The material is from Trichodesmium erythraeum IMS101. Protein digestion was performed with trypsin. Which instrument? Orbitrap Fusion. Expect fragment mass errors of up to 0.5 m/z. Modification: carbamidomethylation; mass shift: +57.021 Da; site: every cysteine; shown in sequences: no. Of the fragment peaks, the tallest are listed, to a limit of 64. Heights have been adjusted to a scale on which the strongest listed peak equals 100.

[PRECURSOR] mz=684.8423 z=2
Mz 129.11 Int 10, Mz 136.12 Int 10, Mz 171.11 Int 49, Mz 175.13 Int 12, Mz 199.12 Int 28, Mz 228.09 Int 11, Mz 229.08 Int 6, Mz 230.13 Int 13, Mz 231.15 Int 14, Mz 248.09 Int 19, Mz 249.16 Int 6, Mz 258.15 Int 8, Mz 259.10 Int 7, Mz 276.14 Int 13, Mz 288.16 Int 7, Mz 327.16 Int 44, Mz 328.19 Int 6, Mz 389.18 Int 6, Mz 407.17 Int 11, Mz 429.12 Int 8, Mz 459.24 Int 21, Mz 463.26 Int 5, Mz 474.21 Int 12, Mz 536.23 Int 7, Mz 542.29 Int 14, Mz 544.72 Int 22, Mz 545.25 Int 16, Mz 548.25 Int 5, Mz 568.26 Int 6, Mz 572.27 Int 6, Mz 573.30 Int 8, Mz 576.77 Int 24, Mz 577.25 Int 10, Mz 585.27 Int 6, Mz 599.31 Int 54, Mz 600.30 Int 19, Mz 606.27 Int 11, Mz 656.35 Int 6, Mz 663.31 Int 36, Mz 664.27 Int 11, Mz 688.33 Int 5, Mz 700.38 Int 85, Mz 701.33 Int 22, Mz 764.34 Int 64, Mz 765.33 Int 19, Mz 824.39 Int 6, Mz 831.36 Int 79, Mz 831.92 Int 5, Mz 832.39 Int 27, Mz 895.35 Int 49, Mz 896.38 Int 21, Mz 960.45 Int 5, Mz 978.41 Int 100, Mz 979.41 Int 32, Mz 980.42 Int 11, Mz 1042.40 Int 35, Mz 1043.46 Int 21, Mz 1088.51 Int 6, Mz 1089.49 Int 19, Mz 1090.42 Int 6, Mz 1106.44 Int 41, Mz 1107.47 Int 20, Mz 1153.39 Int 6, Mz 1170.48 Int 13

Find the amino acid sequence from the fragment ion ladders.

Given a precursor m/z of 684.8423 and a charge of 2+, the neutral mass equals 1367.670 Da.

Take water plus a proton (19.018) as the start and read the y series from the C-terminus:
y1 175.13: +156.11 = R
y2 288.16: +113.03 = L/I
y4 459.24: +171.08 = a gap that could be G + N
y5 606.27: +147.03 = perhaps F, or M(+15.99)
y6 663.31: +57.04 = G
y7 764.34: +101.03 = T
y8 895.35: +131.01 = M
y9 1042.40: +147.05 = F
y10 1170.48: +128.08 = K/Q
From: last y ion; to: whole peptide (MH+); difference: 198.20 = a gap that could be P + T, or V + V

b series, reading in from the N-terminus, initial value a proton (1.007):
b2 199.12: +198.11 = a gap that could be P + T, or V + V
b3 327.16: +128.04 = K/Q
b4 474.21: +147.05 = F

Putting the steps together: [gap 198.11](K/Q)FMTG[gap 147.03][gap 171.08]LR. This is not a full sequence. L stands for leucine or isoleucine, which have the same mass.

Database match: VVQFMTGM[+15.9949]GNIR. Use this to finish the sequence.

- VV: calculated 198.137, observed 198.11
- M[+15.9949]: calculated 147.035, observed 147.03
- GN: calculated 171.064, observed 171.08
Total: 1367.669 Da calculated, 1367.670 Da from the precursor.

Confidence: very high, 99%
Fragment annotation: 171.11 [a2]; 175.13 [y1]; 199.12 [b2]; 288.16 [y2]; 327.16 [b3]; 459.24 [y4]; 474.21 [b4]; 576.77 [y10-18^2]; 577.25 [a5]; 606.27 [y5]; 663.31 [y6]; 664.27 [y6 isotope]; 688.33 [b6-18]; 764.34 [y7]; 765.33 [y7 isotope]; 895.35 [y8]; 896.38 [y8 isotope]; 1042.40 [y9]; 1043.46 [y9 isotope]; 1153.39 [y10-17]; 1170.48 [y10]